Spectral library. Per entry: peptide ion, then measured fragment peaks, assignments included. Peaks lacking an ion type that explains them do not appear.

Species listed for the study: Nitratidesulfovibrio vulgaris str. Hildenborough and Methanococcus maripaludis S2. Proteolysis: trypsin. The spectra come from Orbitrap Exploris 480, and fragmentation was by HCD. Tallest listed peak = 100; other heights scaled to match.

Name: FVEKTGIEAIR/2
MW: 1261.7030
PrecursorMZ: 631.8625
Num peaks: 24
102.055 10 immonium E
120.081 24 immonium F
175.120 16 y(1)
201.088 4 EA internal
219.150 57 a(2)
240.135 32 EK-H2O internal
247.145 30 b(2)
258.146 9 EK internal
359.242 9 y(3)
376.189 9 b(3)
444.271 21 y(8)(2+)
488.285 23 y(4)
499.787 21 y(9)-H2O(2+)
504.287 4 b(4)
508.793 22 y(9)(2+)
558.328 13 y(10)(2+)
601.370 6 y(5)
605.333 10 b(5)
622.858 12 parent-H2O(2+)
658.391 49 y(6)
741.430 7 y(7)-H2O
759.440 100 y(7)
887.535 40 y(8)
1016.578 68 y(9)
Probability correct: 99%